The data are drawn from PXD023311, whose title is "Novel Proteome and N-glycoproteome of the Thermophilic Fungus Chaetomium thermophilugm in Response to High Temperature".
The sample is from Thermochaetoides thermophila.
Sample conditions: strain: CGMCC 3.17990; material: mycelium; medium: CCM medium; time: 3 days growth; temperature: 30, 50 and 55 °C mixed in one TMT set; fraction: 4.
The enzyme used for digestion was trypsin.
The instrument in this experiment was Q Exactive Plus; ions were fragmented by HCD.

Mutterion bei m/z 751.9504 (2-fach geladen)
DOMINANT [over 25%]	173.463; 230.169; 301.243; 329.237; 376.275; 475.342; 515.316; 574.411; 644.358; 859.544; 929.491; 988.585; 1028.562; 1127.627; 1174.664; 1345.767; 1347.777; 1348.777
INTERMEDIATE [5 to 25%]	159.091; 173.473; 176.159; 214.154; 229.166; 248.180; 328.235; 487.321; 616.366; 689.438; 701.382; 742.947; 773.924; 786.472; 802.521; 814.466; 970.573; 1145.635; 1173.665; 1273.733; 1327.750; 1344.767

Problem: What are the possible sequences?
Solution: [TMT6plex]-VWEGLDVVK[TMT6plex] (confidence 99%)

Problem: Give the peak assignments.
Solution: imm W at 159.091; whole tag at 230.169; a1 at 301.243; b1 at 329.237; y1 at 376.275; y2 at 475.342; a2 at 487.321; b2 at 515.316; y3 at 574.411; a3 at 616.366; b3 at 644.358; y4 at 689.438; b4 at 701.382; prec-H2O 2+ at 742.947; a5 at 786.472; y5 at 802.521; b5 at 814.466; y6 at 859.544; b6 at 929.491; y7-H2O at 970.573; y7 at 988.585; b7 at 1028.562; b8 at 1127.627; y8 at 1174.664

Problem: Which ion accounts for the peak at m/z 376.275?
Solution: For m/z 376.275, the assignment is y1: the last residue (K), charge 1+.